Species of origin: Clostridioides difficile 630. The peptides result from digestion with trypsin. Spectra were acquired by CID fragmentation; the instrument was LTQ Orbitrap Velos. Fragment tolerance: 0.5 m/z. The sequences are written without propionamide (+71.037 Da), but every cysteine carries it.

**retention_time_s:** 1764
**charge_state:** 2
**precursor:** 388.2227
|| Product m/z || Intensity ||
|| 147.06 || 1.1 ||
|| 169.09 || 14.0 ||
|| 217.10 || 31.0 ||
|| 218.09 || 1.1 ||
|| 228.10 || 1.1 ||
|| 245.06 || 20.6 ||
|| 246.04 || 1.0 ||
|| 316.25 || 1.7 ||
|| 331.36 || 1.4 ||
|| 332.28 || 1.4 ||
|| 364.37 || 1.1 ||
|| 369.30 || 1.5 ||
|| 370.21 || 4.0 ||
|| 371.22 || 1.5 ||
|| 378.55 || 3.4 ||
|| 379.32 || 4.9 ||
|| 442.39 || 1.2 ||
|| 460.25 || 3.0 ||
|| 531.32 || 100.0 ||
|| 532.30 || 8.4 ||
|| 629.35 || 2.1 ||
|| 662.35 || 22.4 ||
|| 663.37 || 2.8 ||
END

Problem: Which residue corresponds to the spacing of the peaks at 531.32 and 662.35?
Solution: The peaks are 131.03 apart, matching methionine (M) with residue mass 131.04.

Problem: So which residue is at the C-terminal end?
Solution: Lysine, K.

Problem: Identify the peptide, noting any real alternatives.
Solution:
- IMAEAIK | 99%

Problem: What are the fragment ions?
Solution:
ion	m/z
y4	460.25
y5	531.32
y6	662.35
b2	245.06
b6	629.35
a2	217.10
precursor-H2O 2+	379.32
y5 M+1	532.30
y6 M+1	663.37

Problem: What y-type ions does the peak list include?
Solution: y4, y5 and y6.

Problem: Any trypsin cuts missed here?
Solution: It has none.